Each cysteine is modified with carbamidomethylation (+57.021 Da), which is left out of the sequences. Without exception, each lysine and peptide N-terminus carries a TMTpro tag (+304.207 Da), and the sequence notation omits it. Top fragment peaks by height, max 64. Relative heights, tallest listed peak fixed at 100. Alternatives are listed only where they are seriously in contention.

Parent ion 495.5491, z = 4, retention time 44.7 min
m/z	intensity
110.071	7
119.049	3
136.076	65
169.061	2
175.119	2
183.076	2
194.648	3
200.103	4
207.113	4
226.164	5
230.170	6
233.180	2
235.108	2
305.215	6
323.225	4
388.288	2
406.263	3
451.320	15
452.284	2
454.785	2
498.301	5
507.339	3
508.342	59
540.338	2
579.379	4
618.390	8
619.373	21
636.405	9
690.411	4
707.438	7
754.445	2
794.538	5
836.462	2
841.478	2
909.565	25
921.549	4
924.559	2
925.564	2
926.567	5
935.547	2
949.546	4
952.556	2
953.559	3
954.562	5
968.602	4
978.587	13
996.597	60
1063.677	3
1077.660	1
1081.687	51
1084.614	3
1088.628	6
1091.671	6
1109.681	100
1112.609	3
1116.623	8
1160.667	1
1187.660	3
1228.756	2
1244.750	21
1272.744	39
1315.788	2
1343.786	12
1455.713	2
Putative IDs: {"GKDSLYAQGK": "confident"}
Chemical formula: C70[13C]21H150N16[15N]6O25; Explained intensity: 82%; Measured neutral mass: 1978.167 Da
Ions assigned: 136.08 immonium Y, 200.10 internal AQ, 207.11 internal YA-CO, 226.16 y1++, 235.11 internal YA, 305.22 whole tag, 451.32 y1, 508.34 y2, 618.39 y3-H2O, 619.37 y3-NH3, 636.41 y3, 690.41 y4-NH3, 707.44 y4, 794.54 b2, 909.57 b3, 968.60 a4, 978.59 b4-H2O, 996.60 b4, 1081.69 a5, 1091.67 b5-H2O, 1109.68 b5, 1244.75 a6, 1272.74 b6, 1315.79 a7, 1343.79 b7

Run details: The sample is from Rattus norvegicus. Enzymatic digestion was performed using trypsin. Spectra from Q Exactive HF.